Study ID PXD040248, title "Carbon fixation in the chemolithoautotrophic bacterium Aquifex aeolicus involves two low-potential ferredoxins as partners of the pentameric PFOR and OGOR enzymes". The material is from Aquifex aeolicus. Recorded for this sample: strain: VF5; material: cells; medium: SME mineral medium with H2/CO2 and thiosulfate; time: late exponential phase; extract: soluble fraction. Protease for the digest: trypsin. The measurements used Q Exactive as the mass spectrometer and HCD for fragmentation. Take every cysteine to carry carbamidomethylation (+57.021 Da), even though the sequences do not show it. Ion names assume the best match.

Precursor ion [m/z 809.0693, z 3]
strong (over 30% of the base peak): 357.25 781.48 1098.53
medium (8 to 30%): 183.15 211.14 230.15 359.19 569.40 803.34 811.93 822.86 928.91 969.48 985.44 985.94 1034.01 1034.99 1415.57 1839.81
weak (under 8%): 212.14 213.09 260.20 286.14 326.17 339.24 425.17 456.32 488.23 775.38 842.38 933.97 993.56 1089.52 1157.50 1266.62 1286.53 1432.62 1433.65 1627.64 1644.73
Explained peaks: 260.20 (y2 +LK), 357.25 (y3 +P), 456.32 (y4 +V), 569.40 (y5 +L), 781.48 (y7 +PD), 993.56 (y9 +PD), 811.93 (y13++), 933.97 (y15++ +ED), 969.48 (y16++ +A), 1034.01 (y17++ +E), 1098.53 (y18++ +E), 775.38 (y19+++ +K), 230.15 (b2 +TK), 359.19 (b3 +E), 488.23 (b4 +E), 803.34 (b7 +AED), 1644.73 (b13), 822.86 (b13++), 928.91 (b15++ +PD), 985.44 (b16++ +L), 339.24 (y3-H2O), 1089.52 (y18-H2O++), 212.14 (b2-H2O), 183.15 (internal-PL-CO), 211.14 (internal-PL), 213.09 (internal-PD), 326.17 (internal-PDL), 425.17 (internal-PDPD), 985.94 (b16++ isotope)
Candidates:
1. TKEEAEDYRYFPDPDLVPLK (confidence 99%)
Chemical formula: C111H165N25O36
Error: +0.5 ppm
Matched intensity: 83%
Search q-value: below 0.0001
Source protein: Aspartyl/glutamyl-tRNA(Asn/Gln) amidotransferase subunit B (gatB, O66766)
Precursor neutral mass: 2424.186 Da